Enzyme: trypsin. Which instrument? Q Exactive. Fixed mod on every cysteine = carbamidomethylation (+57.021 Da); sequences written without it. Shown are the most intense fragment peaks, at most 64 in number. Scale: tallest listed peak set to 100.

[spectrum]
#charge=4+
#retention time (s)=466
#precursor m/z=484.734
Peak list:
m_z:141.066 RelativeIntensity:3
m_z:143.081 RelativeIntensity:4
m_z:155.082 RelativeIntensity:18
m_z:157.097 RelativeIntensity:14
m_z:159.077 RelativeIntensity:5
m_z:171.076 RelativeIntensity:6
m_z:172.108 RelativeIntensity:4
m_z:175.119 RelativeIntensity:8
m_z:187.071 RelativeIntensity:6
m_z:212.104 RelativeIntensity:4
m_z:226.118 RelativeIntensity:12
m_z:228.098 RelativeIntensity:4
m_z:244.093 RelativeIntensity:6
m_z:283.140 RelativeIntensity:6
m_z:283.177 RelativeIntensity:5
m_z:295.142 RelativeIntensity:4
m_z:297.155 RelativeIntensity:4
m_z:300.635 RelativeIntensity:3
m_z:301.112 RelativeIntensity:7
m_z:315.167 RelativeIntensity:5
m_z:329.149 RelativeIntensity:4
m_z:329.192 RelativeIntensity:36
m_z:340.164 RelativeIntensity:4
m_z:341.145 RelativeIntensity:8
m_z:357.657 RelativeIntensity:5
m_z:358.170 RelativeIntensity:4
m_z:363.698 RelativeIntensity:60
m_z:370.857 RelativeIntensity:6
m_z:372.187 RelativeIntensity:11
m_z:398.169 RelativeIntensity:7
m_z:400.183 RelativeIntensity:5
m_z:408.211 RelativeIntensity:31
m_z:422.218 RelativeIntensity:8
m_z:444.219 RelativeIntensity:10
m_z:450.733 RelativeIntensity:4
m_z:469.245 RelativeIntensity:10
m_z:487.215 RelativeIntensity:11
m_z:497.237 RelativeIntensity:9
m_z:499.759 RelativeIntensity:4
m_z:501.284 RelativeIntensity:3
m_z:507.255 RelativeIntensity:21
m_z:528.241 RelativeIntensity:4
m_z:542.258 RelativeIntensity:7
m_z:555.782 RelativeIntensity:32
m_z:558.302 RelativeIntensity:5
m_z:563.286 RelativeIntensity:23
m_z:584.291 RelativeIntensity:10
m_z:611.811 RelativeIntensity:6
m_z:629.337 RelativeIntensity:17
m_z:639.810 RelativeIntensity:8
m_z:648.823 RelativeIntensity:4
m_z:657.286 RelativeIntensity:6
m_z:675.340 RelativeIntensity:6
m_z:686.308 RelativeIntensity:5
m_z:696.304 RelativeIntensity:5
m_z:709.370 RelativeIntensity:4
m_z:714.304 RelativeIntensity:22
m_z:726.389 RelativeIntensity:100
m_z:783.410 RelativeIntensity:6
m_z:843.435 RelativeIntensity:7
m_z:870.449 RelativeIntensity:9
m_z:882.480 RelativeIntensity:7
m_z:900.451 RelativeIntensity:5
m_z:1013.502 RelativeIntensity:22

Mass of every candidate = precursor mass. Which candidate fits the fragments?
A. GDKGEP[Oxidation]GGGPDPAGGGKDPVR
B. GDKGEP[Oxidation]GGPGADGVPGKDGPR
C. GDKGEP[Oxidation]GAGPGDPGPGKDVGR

B: GDKGEP[Oxidation]GGPGADGVPGKDGPR.

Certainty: 0.90
Assignments: 155.08 is internal GP; 157.10 is internal GV; 159.08 is internal GE-28; 171.08 is b4-17^2+; 175.12 is y1; 187.07 is internal GE; 212.10 is internal GGP; 226.12 is internal PGA; 228.10 is internal P[Oxidation]GG; 244.09 is internal GAD; 283.14 is b3-18; 283.18 is internal PGK; 297.16 is internal KGE-18; 300.64 is b6^2+; 301.11 is internal GADG; 315.17 is internal KGE; 329.15 is b7^2+; 329.19 is y3; 340.16 is b4-18; 341.15 is b4-17; 357.66 is b8^2+; 358.17 is b4; 363.70 is y7^2+; 398.17 is internal PGADG; 408.21 is y13^3+; 444.22 is y4; 487.22 is b5; 497.24 is internal PGADGV; 563.29 is y12^2+; 611.81 is y13^2+; 629.34 is y6; 657.29 is b7; 686.31 is a8; 709.37 is y7-17; 714.30 is b8; 726.39 is y7; 882.48 is y9